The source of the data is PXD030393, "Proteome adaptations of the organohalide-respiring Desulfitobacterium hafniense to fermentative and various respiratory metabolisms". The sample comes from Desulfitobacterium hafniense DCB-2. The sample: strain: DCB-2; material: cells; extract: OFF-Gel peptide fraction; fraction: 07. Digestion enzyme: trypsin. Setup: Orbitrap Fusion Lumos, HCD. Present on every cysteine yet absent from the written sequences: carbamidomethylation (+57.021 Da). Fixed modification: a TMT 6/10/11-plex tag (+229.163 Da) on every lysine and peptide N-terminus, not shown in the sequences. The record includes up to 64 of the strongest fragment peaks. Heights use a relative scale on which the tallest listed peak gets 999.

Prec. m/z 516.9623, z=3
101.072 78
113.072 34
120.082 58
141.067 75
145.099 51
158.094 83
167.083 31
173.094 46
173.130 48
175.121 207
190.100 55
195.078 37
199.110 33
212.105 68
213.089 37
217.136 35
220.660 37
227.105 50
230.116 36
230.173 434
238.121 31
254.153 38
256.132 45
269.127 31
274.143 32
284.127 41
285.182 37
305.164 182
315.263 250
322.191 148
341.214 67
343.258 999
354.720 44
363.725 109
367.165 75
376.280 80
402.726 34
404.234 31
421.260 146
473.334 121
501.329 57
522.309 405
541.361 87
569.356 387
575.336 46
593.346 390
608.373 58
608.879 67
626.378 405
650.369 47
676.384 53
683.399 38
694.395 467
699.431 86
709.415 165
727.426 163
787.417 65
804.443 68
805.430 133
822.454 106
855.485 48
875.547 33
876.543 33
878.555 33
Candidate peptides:
1. IPEGTQTATVFR, very strong
Modifications: only the fixed ones | Chemical formula: C66[13C]4H114N17[15N]O21 | Share of listed intensity explained: 81% | Bonds covered: 10 of 11 | Protein: Chaperone protein DnaJ (dnaJ, B8FUN3)
Peak labels:
101.072 → Imm-Q
120.082 → Imm-F
145.099 → int(TA-CO)
158.094 → y1-NH3
173.094 → int(TA)
175.121 → y1
199.110 → int(PE-CO)
212.105 → int(TQ-H2O)
227.105 → int(PE)
230.116 → int(TQ)
230.173 → tag ion
256.132 → int(TAT-H2O)
274.143 → int(TAT)
284.127 → int(PEG)
305.164 → y2-NH3
315.263 → a1
322.191 → y2
343.258 → b1
402.726 → y7-H2O²⁺
404.234 → y3-NH3
421.260 → y3
522.309 → y4
541.361 → a3
569.356 → b3
575.336 → y5-H2O
593.346 → y5
608.373 → b4-H2O
626.378 → b4
676.384 → y6-H2O
694.395 → y6
699.431 → a5
709.415 → b5-H2O
727.426 → b5
804.443 → y7-H2O
805.430 → y7-NH3
822.454 → y7
855.485 → b6